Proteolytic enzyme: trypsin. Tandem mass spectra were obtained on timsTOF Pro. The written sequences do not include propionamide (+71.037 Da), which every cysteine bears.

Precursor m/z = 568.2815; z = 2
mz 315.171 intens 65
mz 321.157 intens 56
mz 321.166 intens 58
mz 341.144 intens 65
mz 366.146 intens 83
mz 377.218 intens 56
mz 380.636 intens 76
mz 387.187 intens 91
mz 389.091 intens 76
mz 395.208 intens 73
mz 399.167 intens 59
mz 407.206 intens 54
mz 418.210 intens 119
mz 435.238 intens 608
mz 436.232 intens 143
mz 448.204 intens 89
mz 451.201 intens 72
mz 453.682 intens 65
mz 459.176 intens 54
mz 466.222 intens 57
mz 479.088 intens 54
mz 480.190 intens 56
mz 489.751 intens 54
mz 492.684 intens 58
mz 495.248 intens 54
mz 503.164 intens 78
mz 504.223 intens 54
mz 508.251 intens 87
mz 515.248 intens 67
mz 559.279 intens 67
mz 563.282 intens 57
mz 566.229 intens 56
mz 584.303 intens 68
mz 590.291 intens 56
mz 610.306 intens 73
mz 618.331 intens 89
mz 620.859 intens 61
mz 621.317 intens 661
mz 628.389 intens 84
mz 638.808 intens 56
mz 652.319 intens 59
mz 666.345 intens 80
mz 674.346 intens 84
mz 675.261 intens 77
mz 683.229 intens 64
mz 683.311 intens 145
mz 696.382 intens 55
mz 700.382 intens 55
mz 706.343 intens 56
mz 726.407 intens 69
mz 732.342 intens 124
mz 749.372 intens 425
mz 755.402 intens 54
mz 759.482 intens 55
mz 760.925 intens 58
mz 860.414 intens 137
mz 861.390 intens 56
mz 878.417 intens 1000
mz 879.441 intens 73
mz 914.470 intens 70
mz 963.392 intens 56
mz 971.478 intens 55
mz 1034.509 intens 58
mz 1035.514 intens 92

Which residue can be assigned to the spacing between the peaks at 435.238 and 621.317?
The gap equals 186.079 and corresponds to tryptophan (W), which has a residue mass of 186.079.

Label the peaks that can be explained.
878.417: y6, 621.317: y4, 435.238: y3, 749.372: y5, 683.311: b6-H2O, 860.414: y6-H2O, 732.342: y5-NH3, 418.210: y3-NH3, 387.187: b4, 515.248: b5, 559.279: p-H2O^2, 1034.509: y8, 321.157: y2-NH3, 861.390: y6-NH3

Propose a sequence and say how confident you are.
TGVEQWPYR (prob. 99%)

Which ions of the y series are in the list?
y3, y4, y5, y6 and y8.

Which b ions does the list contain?
b4 and b5.